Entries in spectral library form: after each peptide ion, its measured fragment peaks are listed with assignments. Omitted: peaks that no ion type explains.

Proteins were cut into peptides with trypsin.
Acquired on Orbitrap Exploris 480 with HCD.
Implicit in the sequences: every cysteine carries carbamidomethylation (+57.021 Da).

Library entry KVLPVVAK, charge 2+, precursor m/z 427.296
101.11 -> 54 = a1 | 129.10 -> 1000 = y1-H2O | 130.09 -> 89 = y1-NH3 |
147.11 -> 180 = y1 | 200.14 -> 40 = y2-H2O | 211.14 -> 78 = b2-NH3 |
218.15 -> 108 = y2 | 228.17 -> 36 = b2 | 296.20 -> 161 = internal PVV |
310.21 -> 37 = b6-NH3 2+ | 317.22 -> 80 = y3 | 341.25 -> 40 = b3 |
367.23 -> 54 = internal PVVA | 409.28 -> 54 = internal VLPV | 418.78 -> 195 = precursor-NH3 2+ |
513.34 -> 278 = y5 | 537.38 -> 44 = b5 | 626.42 -> 364 = y6 |
636.45 -> 49 = b6 | 725.49 -> 257 = y7
ID confidence: 99%

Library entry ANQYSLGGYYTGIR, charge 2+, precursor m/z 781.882
101.07 -> 358 = imm Q | 136.08 -> 151 = imm Y | 169.06 -> 48 = b2-NH3 |
175.12 -> 205 = y1 | 186.09 -> 161 = b2 | 201.12 -> 103 = internal SL |
243.11 -> 92 = internal NQ | 297.12 -> 106 = b3-NH3 | 314.15 -> 344 = b3 |
345.22 -> 57 = y3 | 446.27 -> 83 = y4 | 477.21 -> 83 = b4 |
609.34 -> 116 = y5 | 659.31 -> 42 = b6-H2O | 680.34 -> 138 = y12-H2O 2+ |
772.40 -> 106 = y6 | 773.37 -> 172 = precursor-NH3 2+ | 829.42 -> 259 = y7 |
886.44 -> 1000 = y8 | 999.53 -> 354 = y9 | 1086.56 -> 848 = y10 |
1249.62 -> 473 = y11 | 1377.69 -> 50 = y12
ID confidence: 99%

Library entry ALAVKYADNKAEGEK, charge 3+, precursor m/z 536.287
102.05 -> 41 = imm E | 129.10 -> 995 = y1-H2O | 130.09 -> 125 = y1-NH3 |
136.08 -> 62 = imm Y | 143.12 -> 96 = internal AV-CO | 147.11 -> 239 = y1 |
157.13 -> 1000 = a2 | 171.11 -> 53 = internal AV | 185.13 -> 473 = b2 |
228.17 -> 57 = a3 | 256.17 -> 228 = b3 | 327.24 -> 39 = a4 |
331.18 -> 42 = y6 2+ | 333.18 -> 109 = y3 | 355.23 -> 44 = b4 |
379.69 -> 67 = y7-NH3 2+ | 388.20 -> 349 = y7 2+ | 474.91 -> 176 = y13 3+ |
478.23 -> 49 = internal KYAD | 512.61 -> 192 = y14 3+ | 530.28 -> 49 = precursor-H2O 3+ |
530.61 -> 63 = precursor-NH3 3+ | 533.25 -> 256 = y5 | 562.76 -> 145 = y10 2+ |
618.30 -> 98 = y11-NH3 2+ | 626.81 -> 495 = y11 2+ | 661.35 -> 50 = y6 |
676.35 -> 258 = y12 2+ | 702.86 -> 51 = y13-H2O 2+ | 703.35 -> 156 = y13-NH3 2+ |
711.86 -> 889 = y13 2+ | 768.41 -> 73 = y14 2+ | 775.40 -> 84 = y7 |
832.46 -> 125 = b8 | 961.46 -> 164 = y9 | 1107.50 -> 46 = y10-NH3 |
1124.52 -> 238 = y10 | 1252.62 -> 45 = y11
ID confidence: 99%